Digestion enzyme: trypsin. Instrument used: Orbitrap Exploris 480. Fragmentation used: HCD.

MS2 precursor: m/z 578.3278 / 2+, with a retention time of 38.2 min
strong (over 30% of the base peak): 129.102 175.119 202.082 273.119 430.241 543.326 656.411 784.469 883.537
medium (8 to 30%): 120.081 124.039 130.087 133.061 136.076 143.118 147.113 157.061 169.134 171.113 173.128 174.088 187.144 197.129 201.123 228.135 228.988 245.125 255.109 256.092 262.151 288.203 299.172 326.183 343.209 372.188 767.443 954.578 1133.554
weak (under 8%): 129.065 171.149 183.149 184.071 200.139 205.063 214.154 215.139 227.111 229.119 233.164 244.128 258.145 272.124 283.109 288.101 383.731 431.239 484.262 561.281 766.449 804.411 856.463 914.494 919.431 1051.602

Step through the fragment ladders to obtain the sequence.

Precursor at m/z 578.3278 and 2+, hence neutral mass 1154.641 Da.

From a start of water plus a proton (19.018), the y ions read from the C-terminal end:
y1 175.119: +156.101 = R
y3 343.209: +168.090 = a gap consistent with A + P
y4 430.241: +87.032 = S
y5 543.326: +113.085 = L/I
y6 656.411: +113.085 = L/I
y7 784.469: +128.058 = Q
y8 883.537: +99.068 = V
y9 954.578: +71.041 = A
From the final y ion to the whole peptide (MH+): 201.07 = a gap consistent with N + S

b series (read from the N-terminus; start 1.007, a proton):
b2 202.082: +201.075 = a gap consistent with N + S
b3 273.119: +71.037 = A
b4 372.188: +99.069 = V

Sequence with mass gaps: {201.075}AVQLLS{168.090}R. L stands for leucine or isoleucine, which have the same mass.

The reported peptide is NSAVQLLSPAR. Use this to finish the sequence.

NS weighs 201.075, for the gap of 201.075.
PA weighs 168.090, for the gap of 168.090.
Its calculated mass is 1154.641 Da, and the precursor gives 1154.641.

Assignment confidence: 0.99
Annotated peaks: 784.469 y_7, 273.119 b_3, 202.082 b_2, 883.537 y_8, 656.411 y_6, 543.326 y_5, 430.241 y_4, 175.119 y_1, 954.578 y_9, 143.118 internal-AV-CO, 343.209 y_3, 767.443 y_7-NH3, 255.109 b_3-H2O, 174.088 a_2, 372.188 b_4, 326.183 y_3-NH3, 171.113 internal-AV, 201.123 internal-LS, 245.125 a_3, 173.128 internal-LS-CO, 228.135 internal-VQ, 256.092 b_3-NH3, 299.172 internal-AVQ, 383.731 y_7-H2O²⁺, 184.071 b_2-H2O, 258.145 internal-SAV, 200.139 internal-VQ-CO